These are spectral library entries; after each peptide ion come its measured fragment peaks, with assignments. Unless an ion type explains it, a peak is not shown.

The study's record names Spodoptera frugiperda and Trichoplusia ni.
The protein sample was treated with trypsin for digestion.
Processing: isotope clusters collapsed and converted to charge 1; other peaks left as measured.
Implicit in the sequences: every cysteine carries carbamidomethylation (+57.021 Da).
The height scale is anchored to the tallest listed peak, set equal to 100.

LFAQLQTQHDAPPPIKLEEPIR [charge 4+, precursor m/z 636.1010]
120.081 35 imm(F)
175.119 5 y1
191.118 4 int FA-28
200.103 16 int AQ
219.113 4 int FA
233.165 56 a2
242.149 4 int QL
261.160 26 b2
313.188 4 int AQL
332.197 5 b3
347.173 6 int FAQ
385.258 10 y3
460.253 4 b4
514.299 7 y4
643.342 18 y5
680.408 5 y12^2+
680.915 6 y12^2+ 13C
738.412 9 y6-18
756.427 34 y6
870.477 4 y15^2+
884.518 37 y7
920.995 13 y16^2+
1094.660 42 y9
1191.711 62 y10
1288.766 71 y11
1611.880 20 y14
1969.040 16 y17
2082.140 78 y18
2193.179 34 y19-17
2210.200 12 y19
2281.235 100 y20
2428.289 22 y21
Probability: 0.99

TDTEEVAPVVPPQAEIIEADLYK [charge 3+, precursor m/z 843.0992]
129.102 3 y1-18
130.086 2 y1-17
136.076 3 imm(Y)
147.113 4 y1
169.133 2 int PV-28
197.129 5 int PV
217.081 2 b2
226.119 2 int PQ
231.097 2 int TE
268.165 2 int VAP
296.197 2 int PVV
310.176 6 y2
318.129 2 b3
323.171 3 int PPQ
360.142 3 int TEE
367.233 2 int VAPV
394.208 3 int PPQA
423.258 2 y3
459.210 2 int TEEV
538.286 3 y4
558.205 3 b5-18
576.216 4 b5
609.328 3 y5
636.334 4 int PPQAEI
657.271 4 b6-18
675.283 5 b6
728.313 6 b7-18
738.360 5 y6
746.321 7 b7
851.455 8 y7
942.443 5 b9
964.537 5 y8
1041.512 2 b10
1093.569 4 y9
1164.621 9 y10
1275.643 2 y11-17
1292.669 2 y11
1389.726 23 y12
1486.781 100 y13
Probability: 0.99

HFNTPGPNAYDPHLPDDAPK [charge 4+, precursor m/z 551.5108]
120.081 11 imm(F)
129.103 6 y1-18
136.076 10 imm(Y)
147.113 12 y1
207.124 4 int PH-28
212.103 14 int PN
223.157 4 int HL-28
235.120 37 int PH
244.166 38 y2
251.152 4 int HL
257.139 5 a2
285.135 19 b2
315.203 10 y3
348.203 5 int PHL
381.169 15 b3-18
399.176 12 b3
430.230 12 y4
468.721 5 b9^2+
482.213 28 b4-18
500.226 56 b4
560.284 12 int PHLPD
561.231 14 int PNAYD
626.302 4 a6
636.295 5 b6-18
637.276 5 b6-17
642.312 80 y6
654.300 59 b6
755.393 40 y7
803.884 5 y15^2+
892.452 20 y8
989.505 100 y9
1338.626 12 y12
1435.635 8 y13-17
Probability: 0.99